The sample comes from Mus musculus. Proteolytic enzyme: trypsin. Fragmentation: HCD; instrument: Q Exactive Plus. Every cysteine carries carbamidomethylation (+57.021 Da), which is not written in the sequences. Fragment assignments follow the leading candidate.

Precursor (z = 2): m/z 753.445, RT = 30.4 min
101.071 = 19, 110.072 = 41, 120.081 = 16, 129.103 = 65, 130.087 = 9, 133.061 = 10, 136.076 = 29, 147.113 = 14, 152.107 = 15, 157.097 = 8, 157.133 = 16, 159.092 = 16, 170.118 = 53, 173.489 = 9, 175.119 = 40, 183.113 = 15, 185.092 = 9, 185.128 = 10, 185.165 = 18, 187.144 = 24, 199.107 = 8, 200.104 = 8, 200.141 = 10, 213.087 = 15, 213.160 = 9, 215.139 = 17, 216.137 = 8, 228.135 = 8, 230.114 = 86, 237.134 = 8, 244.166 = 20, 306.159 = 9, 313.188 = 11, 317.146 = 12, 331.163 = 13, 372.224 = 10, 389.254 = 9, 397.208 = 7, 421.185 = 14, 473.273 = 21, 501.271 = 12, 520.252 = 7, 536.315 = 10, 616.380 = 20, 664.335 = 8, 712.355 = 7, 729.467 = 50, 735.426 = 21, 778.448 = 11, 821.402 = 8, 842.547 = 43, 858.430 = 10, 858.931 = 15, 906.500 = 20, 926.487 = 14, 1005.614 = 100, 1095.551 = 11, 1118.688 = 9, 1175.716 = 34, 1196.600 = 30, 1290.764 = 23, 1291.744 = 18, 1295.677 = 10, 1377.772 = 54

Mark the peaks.
1005.614 y7+; 1377.772 y11+; 729.467 y5+; 842.547 y6+; 175.119 y1+; 1175.716 y9+; 136.076 imm(Y); 1290.764 y10+; 473.273 a5+; 616.380 y4+; 331.163 b3+; 501.271 b5+; 372.224 y2-NH3+; 1118.688 y8+; 389.254 y2+; 199.107 b2-NH3+; 664.335 b6+; 216.137 b2+

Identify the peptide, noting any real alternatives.
KSDGIYIINLK(+86.04)R
Confidence in the match: fairly confident
Lower-ranked matches: -

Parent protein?
Small ribosomal subunit protein uS2 (Rpsa, P14206), residues 42 to 53.

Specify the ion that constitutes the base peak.
For m/z 1005.614, the assignment is y7+: the last 7 residues (YIINLKR), charge 1+.

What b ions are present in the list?
b2, b3, b5 and b6.

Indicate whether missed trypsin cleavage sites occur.
1, on the C-terminal side of K1.